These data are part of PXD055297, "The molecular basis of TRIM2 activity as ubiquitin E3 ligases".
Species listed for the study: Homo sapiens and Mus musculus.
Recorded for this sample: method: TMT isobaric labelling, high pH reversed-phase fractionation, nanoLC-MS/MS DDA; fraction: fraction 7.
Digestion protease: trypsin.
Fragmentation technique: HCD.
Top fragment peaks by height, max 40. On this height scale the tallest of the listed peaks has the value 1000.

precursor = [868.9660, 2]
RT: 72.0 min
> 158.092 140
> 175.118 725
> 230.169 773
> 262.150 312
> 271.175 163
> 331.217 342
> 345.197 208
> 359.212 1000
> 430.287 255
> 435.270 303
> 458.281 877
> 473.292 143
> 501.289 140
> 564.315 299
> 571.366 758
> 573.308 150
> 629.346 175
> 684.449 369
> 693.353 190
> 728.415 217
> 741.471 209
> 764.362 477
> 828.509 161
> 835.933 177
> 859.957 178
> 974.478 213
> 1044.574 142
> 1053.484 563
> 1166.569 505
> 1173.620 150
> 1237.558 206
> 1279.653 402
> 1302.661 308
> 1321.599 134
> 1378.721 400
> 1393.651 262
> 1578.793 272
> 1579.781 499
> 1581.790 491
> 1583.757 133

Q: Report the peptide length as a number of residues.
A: Residue count: 13.

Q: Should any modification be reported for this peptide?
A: The answer is yes: a TMT 6/10/11-plex tag on the N-terminus.

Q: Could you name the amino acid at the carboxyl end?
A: Arginine [R].

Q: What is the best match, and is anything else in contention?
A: [TMT6plex]-EVILGSSEEEFIR (confidence 99%)

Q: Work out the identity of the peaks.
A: 175.118 = y1; 435.270 = y3; 564.315 = y4; 693.353 = y5; 1053.484 = y9; 1166.569 = y10; 1279.653 = y11; 1378.721 = y12; 359.212 = b1; 458.281 = b2; 571.366 = b3; 684.449 = b4; 741.471 = b5; 828.509 = b6; 1044.574 = b8; 1173.620 = b9; 1302.661 = b10; 158.092 = y1-NH3; 271.175 = y2-NH3; 331.217 = a1; 430.287 = a2; 859.957 = precursor-H2O++; 230.169 = whole tag
Likely interfering peptide: [TMT6plex]-DGVGAVMDSMELER, charge 2, m/z 869.42; its peaks: 501.289 = b3; 629.346 = b5; 728.415 = b6; 764.362 = y6; 974.478 = b8; 1237.558 = y11; 1321.599 = b11; 1393.651 = y13